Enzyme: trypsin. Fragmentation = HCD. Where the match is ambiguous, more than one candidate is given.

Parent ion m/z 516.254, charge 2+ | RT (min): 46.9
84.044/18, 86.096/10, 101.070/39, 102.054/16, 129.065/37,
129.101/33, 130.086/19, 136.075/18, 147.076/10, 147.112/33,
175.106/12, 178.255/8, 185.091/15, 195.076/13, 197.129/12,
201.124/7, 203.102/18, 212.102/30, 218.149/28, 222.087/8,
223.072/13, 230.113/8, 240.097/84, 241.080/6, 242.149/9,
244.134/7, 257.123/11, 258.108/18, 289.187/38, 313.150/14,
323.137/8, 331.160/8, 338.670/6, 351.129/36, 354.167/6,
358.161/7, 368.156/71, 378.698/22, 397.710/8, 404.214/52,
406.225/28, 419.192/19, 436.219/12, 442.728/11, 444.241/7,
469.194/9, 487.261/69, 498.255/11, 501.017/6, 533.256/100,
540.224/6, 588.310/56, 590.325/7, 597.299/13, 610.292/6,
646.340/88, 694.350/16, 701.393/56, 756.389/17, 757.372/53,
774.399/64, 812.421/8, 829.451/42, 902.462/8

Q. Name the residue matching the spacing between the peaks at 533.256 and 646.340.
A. The difference is 113.084, which corresponds to leucine or isoleucine (L/I), residue mass 113.084.

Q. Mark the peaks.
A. 84.044 (Imm-E-18) | 86.096 (Imm-L/I) | 101.070 (Imm-Q) | 102.054 (a1) | 129.101 (y1-18) | 130.086 (y1-17) | 147.112 (y1) | 201.124 (y2-17) | 218.149 (y2) | 230.113 (a2) | 240.097 (b2-18) | 241.080 (b2-17) | 242.149 (int QL) | 257.123 (int QQ) | 258.108 (b2) | 289.187 (y3) | 358.161 (int LED) | 368.156 (b3-18) | 378.698 (y7-18(2+)) | 404.214 (y4) | 442.728 (y8-18(2+)) | 533.256 (y5) | 646.340 (y6) | 756.389 (y7-18) | 757.372 (y7-17) | 774.399 (y7) | 902.462 (y8)

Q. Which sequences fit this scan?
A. EQQLEDAAK
How sure: firm, 99%
Other possibilities: none close

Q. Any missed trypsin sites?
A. Missed sites: 0.

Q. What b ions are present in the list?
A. b2.

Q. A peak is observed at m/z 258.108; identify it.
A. m/z 258.108, ion b2, the first 2 residues (EQ), charge 1+.

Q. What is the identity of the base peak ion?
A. Assignment for m/z 533.256: y5, i.e. the last 5 residues (EDAAK), charge 1+.